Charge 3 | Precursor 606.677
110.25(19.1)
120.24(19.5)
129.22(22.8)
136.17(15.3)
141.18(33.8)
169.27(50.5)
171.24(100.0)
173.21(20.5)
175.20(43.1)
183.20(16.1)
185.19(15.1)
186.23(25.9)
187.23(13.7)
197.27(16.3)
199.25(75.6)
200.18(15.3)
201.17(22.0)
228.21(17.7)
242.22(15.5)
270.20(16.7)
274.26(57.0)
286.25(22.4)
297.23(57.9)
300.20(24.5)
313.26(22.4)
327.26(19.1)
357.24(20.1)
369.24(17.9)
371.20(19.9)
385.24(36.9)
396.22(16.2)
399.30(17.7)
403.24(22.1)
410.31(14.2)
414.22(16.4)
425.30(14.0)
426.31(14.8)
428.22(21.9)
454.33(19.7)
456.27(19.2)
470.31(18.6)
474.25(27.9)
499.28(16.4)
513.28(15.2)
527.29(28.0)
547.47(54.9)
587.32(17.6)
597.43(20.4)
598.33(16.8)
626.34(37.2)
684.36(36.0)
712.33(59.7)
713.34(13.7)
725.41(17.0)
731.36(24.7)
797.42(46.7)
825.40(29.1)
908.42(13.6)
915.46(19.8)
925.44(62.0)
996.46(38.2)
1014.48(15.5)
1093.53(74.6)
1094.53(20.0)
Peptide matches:
1. VVADIAGVPAQIN[-17.0265]IAEVR	0.75
Identified fragments: 171.24 is a2; 175.20 is y1; 199.25 is b2; 242.22 is a3; 270.20 is b3; 274.26 is y2; 357.24 is a4; 385.24 is b4; 399.30 is y7++; 403.24 is y3; 456.27 is y4-H2O; 470.31 is a5; 474.25 is y4; 547.47 is y10++; 587.32 is y5; 626.34 is b7; 684.36 is y6; 725.41 is b8; 797.42 is y7; 908.42 is y8-NH3; 925.44 is y8; 996.46 is y9; 1093.53 is y10; 1094.53 is y10 iso1

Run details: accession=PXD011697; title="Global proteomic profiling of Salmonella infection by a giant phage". The sample was obtained from Salmonella phage SPN3US. Sample details: material: cells; medium: M9CA medium with glucose. Proteolysis: trypsin. MS used: Orbitrap Fusion Lumos. Fragment masses are of low resolution, good to about 0.5 m/z.